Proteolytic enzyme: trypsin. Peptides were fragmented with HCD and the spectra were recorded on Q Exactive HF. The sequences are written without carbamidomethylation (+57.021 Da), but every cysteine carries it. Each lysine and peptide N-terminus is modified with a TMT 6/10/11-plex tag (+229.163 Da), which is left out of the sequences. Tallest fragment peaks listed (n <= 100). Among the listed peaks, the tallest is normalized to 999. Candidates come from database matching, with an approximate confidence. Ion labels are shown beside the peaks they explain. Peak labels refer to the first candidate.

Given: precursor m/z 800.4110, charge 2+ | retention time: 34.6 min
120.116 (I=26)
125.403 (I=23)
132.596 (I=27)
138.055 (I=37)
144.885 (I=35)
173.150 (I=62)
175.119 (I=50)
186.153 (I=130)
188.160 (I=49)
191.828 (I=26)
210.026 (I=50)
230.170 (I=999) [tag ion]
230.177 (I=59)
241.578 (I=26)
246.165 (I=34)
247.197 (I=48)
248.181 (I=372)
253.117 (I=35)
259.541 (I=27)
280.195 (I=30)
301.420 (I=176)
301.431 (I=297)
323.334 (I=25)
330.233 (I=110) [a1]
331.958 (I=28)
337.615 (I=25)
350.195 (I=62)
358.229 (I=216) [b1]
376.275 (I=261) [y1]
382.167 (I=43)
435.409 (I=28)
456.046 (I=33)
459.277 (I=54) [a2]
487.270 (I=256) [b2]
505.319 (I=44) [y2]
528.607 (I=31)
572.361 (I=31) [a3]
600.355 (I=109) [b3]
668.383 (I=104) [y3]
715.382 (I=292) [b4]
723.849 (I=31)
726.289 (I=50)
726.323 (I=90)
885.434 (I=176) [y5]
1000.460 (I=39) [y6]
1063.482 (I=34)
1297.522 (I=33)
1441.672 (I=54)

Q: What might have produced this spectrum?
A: QELDGCYEK [0.99]

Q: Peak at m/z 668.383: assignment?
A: m/z 668.383 is y3: the last 3 residues (YEK), charge 1+.

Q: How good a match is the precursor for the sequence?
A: Theoretical m/z = 800.4081, thus error = +3.7 ppm.

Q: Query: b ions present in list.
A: b1, b2, b3 and b4.